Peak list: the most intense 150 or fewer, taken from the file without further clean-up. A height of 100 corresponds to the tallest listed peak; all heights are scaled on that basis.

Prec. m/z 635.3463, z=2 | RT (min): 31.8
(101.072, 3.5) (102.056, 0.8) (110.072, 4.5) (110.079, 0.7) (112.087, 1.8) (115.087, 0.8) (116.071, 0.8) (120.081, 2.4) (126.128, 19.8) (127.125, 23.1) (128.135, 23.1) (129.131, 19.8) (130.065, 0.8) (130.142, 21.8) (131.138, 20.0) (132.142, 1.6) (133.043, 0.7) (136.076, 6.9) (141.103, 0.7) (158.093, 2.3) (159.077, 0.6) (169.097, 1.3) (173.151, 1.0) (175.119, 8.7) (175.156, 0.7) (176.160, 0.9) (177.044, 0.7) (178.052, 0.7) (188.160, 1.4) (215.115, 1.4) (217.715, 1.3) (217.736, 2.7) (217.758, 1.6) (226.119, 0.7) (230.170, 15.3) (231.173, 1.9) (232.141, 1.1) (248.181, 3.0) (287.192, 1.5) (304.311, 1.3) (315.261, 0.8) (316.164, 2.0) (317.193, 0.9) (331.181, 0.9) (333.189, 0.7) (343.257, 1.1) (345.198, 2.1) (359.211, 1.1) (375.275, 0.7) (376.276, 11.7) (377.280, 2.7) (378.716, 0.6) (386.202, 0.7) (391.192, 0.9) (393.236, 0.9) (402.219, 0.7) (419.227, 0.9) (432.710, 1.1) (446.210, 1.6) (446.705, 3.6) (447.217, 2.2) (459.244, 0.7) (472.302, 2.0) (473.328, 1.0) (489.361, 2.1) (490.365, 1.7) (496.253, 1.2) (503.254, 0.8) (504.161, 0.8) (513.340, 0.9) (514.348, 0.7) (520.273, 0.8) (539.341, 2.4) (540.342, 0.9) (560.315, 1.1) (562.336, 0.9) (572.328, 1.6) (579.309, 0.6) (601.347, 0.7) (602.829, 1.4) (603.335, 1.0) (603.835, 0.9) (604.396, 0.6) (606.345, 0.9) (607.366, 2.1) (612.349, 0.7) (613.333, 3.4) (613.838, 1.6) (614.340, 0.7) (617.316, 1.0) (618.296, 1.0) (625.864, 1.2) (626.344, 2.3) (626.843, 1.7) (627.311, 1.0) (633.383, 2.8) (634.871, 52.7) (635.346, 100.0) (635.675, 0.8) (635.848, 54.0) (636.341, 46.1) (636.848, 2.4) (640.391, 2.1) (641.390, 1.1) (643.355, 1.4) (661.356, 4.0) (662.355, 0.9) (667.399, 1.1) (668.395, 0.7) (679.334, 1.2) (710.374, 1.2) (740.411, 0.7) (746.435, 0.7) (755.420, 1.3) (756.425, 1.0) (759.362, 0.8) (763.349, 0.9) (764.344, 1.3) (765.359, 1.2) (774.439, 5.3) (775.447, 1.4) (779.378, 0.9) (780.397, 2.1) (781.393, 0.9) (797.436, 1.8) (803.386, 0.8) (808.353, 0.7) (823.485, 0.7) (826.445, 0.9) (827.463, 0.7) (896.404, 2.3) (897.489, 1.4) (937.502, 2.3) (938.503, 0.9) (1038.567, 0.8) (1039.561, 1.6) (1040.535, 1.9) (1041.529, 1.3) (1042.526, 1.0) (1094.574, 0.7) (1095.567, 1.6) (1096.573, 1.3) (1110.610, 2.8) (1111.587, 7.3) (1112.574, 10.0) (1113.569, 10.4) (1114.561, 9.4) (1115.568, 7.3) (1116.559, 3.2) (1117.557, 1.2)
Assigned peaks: 175.119 -> y1, 232.141 -> y2, 333.189 -> y3, 496.253 -> y4, 287.192 -> b1, 447.217 -> b2, 661.356 -> b4, 774.439 -> b5, 937.502 -> b6, 1095.567 -> b8, 158.093 -> y1-NH3, 215.115 -> y2-NH3, 316.164 -> y3-NH3, 419.227 -> a2, 626.344 -> prec-H2O++, 635.346 -> prec++, 112.087 -> R-NH3 immonium, 133.043 -> C(cam) immonium, 136.076 -> Y immonium, 230.170 -> whole tag, 126.128 -> reporter ion, 127.125 -> reporter ion, 128.135 -> reporter ion, 129.131 -> reporter ion, 130.142 -> reporter ion, 131.138 -> reporter ion, 132.142 -> reporter ion 13C, 231.173 -> whole tag 13C, 626.843 -> prec-H2O++ 13C, 635.848 -> prec++ 13C, 662.355 -> b4 13C, 775.447 -> b5 13C, 938.503 -> b6 13C, 1096.573 -> b8 13C
Top hit: [TMT6plex]-GC[Carbamidomethyl]LTLYTGR (confidence 99%)
Calculated mass: 1268.6750 Da
Share of listed intensity explained: 54%
Backbone bonds with an ion: 7 of 8
Stretches of unproven order: L3-T4

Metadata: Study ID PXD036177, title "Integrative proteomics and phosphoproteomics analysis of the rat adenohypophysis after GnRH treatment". This one is from Rattus norvegicus. Experimental condition: material: adenohypophysis; multiplexed conditions: negative control and GnRH (gonadorelin) treated. Enzyme: trypsin. Mass spectrometer Q Exactive HF, fragmentation HCD.